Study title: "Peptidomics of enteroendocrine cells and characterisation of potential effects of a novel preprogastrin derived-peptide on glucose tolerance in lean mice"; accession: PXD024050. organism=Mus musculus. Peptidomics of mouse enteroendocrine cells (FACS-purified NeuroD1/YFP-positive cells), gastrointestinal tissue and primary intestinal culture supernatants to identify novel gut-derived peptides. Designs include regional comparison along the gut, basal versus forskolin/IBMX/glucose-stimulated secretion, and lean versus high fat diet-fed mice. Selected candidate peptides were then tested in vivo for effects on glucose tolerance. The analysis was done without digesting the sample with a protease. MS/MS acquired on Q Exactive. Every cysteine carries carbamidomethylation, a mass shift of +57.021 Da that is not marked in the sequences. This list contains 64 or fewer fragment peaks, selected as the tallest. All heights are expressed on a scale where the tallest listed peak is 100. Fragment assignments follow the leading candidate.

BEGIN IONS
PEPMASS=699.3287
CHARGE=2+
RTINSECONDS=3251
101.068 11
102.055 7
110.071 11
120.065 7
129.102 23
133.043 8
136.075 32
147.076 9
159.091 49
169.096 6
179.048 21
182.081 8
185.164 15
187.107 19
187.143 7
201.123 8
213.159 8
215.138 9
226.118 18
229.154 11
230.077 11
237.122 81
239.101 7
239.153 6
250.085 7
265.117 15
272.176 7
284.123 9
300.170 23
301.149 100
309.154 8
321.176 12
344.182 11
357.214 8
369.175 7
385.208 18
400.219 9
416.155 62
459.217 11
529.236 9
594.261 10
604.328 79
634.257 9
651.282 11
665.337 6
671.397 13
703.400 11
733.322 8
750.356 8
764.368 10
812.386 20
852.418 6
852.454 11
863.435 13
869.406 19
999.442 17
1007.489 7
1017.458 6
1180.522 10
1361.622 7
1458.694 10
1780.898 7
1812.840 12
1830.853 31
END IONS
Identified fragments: 120.065 = y1 +T, 812.386 = y8, 869.406 = y9 +G, 230.077 = b2 +ND, 416.155 = b3 +W, 529.236 = b4 +I, 102.055 = y1-H2O, 201.123 = y2-H2O, 159.091 = imm(W)
Interpretation: NDWIGPPNNNGVT - probable
Elemental formula: C60H88N18O21 | Calculated mass: 1396.6371 Da | Share of listed intensity explained: 18% | Cleavages seen: 5 of 12 | Residues the ladder does not order: N1-D2, P6-V12